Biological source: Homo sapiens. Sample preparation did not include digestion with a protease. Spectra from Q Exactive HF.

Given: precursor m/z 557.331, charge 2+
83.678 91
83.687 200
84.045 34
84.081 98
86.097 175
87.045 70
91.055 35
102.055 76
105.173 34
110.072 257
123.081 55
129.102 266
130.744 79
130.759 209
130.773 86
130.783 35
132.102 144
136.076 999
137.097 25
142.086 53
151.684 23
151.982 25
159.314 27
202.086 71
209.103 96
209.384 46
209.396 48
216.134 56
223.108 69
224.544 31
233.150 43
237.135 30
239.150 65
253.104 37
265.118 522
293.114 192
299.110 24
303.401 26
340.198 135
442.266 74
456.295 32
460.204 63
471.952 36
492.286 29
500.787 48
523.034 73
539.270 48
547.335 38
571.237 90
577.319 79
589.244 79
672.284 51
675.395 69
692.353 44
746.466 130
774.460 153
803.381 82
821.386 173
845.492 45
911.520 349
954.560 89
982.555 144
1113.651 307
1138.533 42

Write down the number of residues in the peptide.
Residues: 9.

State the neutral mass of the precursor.
From (m/z − 1.00728) × 2 we get 1112.647 Da.

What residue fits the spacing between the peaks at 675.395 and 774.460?
The two peaks differ by 99.065; this matches valine (V), residue mass 99.068.

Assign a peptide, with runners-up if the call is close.
1. VRYKQVHAL: 98%

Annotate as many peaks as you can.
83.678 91 unassigned
83.687 200 unassigned
84.045 34 immonium Q-17
84.081 98 immonium K-17
86.097 175 immonium L/I
87.045 70 unassigned
91.055 35 unassigned
102.055 76 unassigned
105.173 34 unassigned
110.072 257 immonium H
123.081 55 unassigned
129.102 266 unassigned
130.744 79 unassigned
130.759 209 unassigned
130.773 86 unassigned
130.783 35 unassigned
132.102 144 y_1
136.076 999 immonium Y
137.097 25 unassigned
142.086 53 unassigned
151.684 23 unassigned
151.982 25 unassigned
159.314 27 unassigned
202.086 71 unassigned
209.103 96 unassigned
209.384 46 unassigned
209.396 48 unassigned
216.134 56 unassigned
223.108 69 unassigned
224.544 31 unassigned
233.150 43 unassigned
237.135 30 unassigned
239.150 65 b_2-17
253.104 37 unassigned
265.118 522 unassigned
293.114 192 unassigned
299.110 24 unassigned
303.401 26 unassigned
340.198 135 y_3
442.266 74 unassigned
456.295 32 unassigned
460.204 63 unassigned
471.952 36 unassigned
492.286 29 unassigned
500.787 48 unassigned
523.034 73 unassigned
539.270 48 unassigned
547.335 38 b_4
571.237 90 unassigned
577.319 79 unassigned
589.244 79 unassigned
672.284 51 unassigned
675.395 69 b_5
692.353 44 unassigned
746.466 130 a_6
774.460 153 b_6
803.381 82 unassigned
821.386 173 unassigned
845.492 45 unassigned
911.520 349 b_7
954.560 89 a_8
982.555 144 b_8
1113.651 307 parent
1138.533 42 unassigned